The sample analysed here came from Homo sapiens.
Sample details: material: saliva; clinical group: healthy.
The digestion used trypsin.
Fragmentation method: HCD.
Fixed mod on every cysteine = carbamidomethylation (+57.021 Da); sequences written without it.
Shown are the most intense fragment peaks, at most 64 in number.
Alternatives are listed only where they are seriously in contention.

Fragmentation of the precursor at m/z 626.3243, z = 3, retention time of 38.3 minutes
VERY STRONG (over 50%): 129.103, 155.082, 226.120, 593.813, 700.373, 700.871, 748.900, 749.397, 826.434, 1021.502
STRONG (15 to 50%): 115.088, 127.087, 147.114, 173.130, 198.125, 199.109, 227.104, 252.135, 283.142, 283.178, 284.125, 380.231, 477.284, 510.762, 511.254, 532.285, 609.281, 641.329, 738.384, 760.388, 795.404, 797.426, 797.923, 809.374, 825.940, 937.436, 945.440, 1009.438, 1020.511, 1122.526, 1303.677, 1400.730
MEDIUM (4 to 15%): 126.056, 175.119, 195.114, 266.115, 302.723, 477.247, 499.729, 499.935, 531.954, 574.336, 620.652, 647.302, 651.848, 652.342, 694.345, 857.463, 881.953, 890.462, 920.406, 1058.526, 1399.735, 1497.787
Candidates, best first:
  PQGPPPPGKPQ(+0.98)GPPPQGDK (prob. 99%)
Calculated mass: 1875.9479 Da
Error: +1.7 ppm
Share of listed intensity explained: 65%
Bonds covered: 11 of 18
Observed mass: 1875.951 Da
Stretches of unproven order: P7-K9, P10-Q11, P14-D18
Fragment assignments:
* 749.397 = y_15^2
* 129.103 = y_1-H2O
* 826.434 = y_17^2
* 700.871 = y_14^2
* 226.120 = b_2
* 155.082 = internal-GP
* 1021.502 = y_10
* 795.404 = y_8
* 511.254 = y_10^2
* 199.109 = internal-PQ(+0.98)-CO
* 127.087 = internal-GP-CO
* 227.104 = internal-PQ(+0.98)
* 797.923 = y_16^2
* 283.142 = b_3
* 738.384 = y_7
* 532.285 = y_16^3
* 380.231 = internal-PPGK
* 477.284 = internal-PPPGK
* 1400.730 = y_14
* 198.125 = a_2
* 283.178 = internal-PGK
* 252.135 = internal-GPP
* 1303.677 = y_13
* 147.114 = y_1
* 284.125 = internal-PQ(+0.98)G
* 641.329 = y_6
* 1497.787 = y_15
* 652.342 = y_13^2
* 890.462 = y_18^2
* 881.953 = y_18-NH3^2
* 477.247 = b_5
* 195.114 = internal-PP
* 574.336 = internal-PPPPGK
* 620.652 = precursor-NH3^3
* 266.115 = b_3-NH3